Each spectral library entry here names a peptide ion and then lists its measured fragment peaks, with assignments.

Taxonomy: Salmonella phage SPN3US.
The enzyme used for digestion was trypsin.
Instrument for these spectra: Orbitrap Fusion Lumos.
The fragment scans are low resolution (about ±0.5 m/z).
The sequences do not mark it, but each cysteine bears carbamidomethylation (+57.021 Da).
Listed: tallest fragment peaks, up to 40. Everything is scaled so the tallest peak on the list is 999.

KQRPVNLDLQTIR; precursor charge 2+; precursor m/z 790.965
pic 1168.53 intensité 569 y10 | pic 952.32 intensité 144 b8 isotope |
pic 951.41 intensité 643 b8 | pic 934.34 intensité 141 |
pic 783.23 intensité 93 | pic 782.25 intensité 867 parent-H2O²⁺ |
pic 773.31 intensité 187 | pic 769.88 intensité 141 |
pic 768.87 intensité 269 | pic 727.00 intensité 167 y12²⁺ |
pic 662.81 intensité 141 y11²⁺ | pic 638.28 intensité 129 |
pic 630.34 intensité 999 y5 | pic 597.03 intensité 112 |
pic 532.36 intensité 151 | pic 476.35 intensité 95 b8²⁺ |
pic 433.18 intensité 159 | pic 432.16 intensité 146 |
pic 413.19 intensité 386 b3 | pic 393.22 intensité 89 |
pic 387.10 intensité 111 | pic 385.30 intensité 89 a3 |
pic 353.15 intensité 84 | pic 338.20 intensité 97 |
pic 330.23 intensité 104 | pic 319.20 intensité 96 |
pic 288.12 intensité 123 y2 | pic 282.12 intensité 88 |
pic 268.12 intensité 159 | pic 244.13 intensité 92 |
pic 240.12 intensité 125 b2-NH3 | pic 201.11 intensité 83 |
pic 175.10 intensité 595 y1 | pic 169.05 intensité 114 |
pic 157.07 intensité 91 y1-H2O | pic 147.14 intensité 106 |
pic 136.10 intensité 84 | pic 130.13 intensité 109 |
pic 129.07 intensité 355 | pic 110.12 intensité 114
Probability: 99%